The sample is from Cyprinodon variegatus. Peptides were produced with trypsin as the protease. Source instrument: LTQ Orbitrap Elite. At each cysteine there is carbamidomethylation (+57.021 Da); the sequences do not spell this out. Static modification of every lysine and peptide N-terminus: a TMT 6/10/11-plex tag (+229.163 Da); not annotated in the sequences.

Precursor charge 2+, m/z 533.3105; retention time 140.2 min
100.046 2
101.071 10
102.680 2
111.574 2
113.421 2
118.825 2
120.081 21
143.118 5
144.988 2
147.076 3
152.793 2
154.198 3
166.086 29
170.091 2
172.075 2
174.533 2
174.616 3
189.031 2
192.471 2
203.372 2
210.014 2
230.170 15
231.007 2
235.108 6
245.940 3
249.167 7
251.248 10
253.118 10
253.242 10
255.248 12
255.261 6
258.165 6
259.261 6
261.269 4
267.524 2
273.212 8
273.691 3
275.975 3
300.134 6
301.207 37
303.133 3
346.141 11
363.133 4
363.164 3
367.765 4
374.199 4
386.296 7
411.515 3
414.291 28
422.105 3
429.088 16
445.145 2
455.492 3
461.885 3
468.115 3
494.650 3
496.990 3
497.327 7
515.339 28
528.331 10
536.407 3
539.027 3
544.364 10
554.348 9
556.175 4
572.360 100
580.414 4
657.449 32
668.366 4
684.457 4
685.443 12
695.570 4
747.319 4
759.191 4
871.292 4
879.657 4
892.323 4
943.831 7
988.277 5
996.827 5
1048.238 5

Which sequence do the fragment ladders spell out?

Taking the precursor at m/z 533.3105 with its charge of 2+, we get a neutral mass of 1064.606 Da.

Reading the b ions from the N-terminus, with a proton (1.007) as the start:
b1 301.207: +300.200 = A with the terminal +229.16
b2 414.291: +113.084 = L/I
b3 515.339: +101.048 = T
b4 572.360: +57.021 = G
b5 685.443: +113.083 = L/I
Step from the last b ion to MH+ less water: 362.16 = unidentified residues

Sequence with mass gaps: ALTGL<gap 362.16>. Any L could be I.

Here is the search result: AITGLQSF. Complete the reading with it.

The gap of 362.16 is QSF, calculated 362.159.
Total: 1064.607 Da calculated, 1064.606 Da from the precursor.

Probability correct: 0.99
Annotation:
| m/z | ion |
|---|---|
| 166.09 | y(1) |
| 253.12 | y(2) |
| 301.21 | b(1) |
| 414.29 | b(2) |
| 515.34 | b(3) |
| 572.36 | b(4) |
| 685.44 | b(5) |
| 235.11 | y(2)-H2O |
| 363.16 | y(3)-H2O |
| 497.33 | b(3)-H2O |
| 554.35 | b(4)-H2O |
| 273.21 | a(1) |
| 386.30 | a(2) |
| 544.36 | a(4) |
| 657.45 | a(5) |
| 101.07 | imm(Q) |
| 120.08 | imm(F) |
| 230.17 | whole tag |